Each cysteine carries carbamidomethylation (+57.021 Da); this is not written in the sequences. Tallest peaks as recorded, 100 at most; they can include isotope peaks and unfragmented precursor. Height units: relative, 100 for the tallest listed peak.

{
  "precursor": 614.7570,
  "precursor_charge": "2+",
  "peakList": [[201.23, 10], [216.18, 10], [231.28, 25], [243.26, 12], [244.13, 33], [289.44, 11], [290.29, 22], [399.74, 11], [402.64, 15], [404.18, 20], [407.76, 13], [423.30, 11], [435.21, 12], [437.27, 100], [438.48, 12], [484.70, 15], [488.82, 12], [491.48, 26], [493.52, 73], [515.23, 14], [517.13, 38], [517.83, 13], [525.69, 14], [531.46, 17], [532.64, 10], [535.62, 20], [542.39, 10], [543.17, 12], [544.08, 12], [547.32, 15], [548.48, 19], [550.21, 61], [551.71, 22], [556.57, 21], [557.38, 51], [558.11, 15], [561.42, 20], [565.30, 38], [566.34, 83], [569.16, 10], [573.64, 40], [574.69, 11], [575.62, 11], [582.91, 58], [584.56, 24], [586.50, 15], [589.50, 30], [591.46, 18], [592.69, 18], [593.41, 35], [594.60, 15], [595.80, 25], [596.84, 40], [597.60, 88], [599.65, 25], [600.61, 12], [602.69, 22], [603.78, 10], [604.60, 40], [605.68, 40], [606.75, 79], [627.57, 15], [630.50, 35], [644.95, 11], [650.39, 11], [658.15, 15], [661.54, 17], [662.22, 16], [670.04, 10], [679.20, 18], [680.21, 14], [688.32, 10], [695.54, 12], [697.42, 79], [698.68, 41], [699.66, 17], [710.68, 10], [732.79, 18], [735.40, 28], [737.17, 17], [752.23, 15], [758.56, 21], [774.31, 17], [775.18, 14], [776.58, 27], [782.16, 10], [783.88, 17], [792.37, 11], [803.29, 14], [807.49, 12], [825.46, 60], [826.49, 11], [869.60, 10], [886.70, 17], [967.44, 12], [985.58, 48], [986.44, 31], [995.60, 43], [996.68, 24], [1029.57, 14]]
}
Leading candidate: N(deam)QCQFIM(ox)DR
Confidence: 80%
Other contenders: NQ(deam)CQFIM(ox)DR (prob. 15%)
Observed mass: 1227.499 Da
Annotated peaks under the best match:
a2	216.18
b2	244.13
y2	290.29
b3	404.18
y3	437.27
y7++	493.52
b4-NH3	515.23
y4	550.21
y8++	557.38
p-H2O++	605.68
y5	697.42
b6	792.37
y6-H2O	807.49
y6	825.46
y6 M+1	826.49
y7-H2O	967.44
y7	985.58
y7 M+1	986.44

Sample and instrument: In terms of species, the sample is from Arabidopsis thaliana. The sample: strain: Columbia-0; genotype: wild type; time: 10 d growth, 5 min treatment; medium: modified Murashige and Skoog liquid medium with 1% sucrose; extract: soluble fraction, phosphopeptides enriched by TiO2; fraction: SCX fraction 7. Instrument | LTQ Orbitrap. The fragment scans are low resolution (about ±0.5 m/z).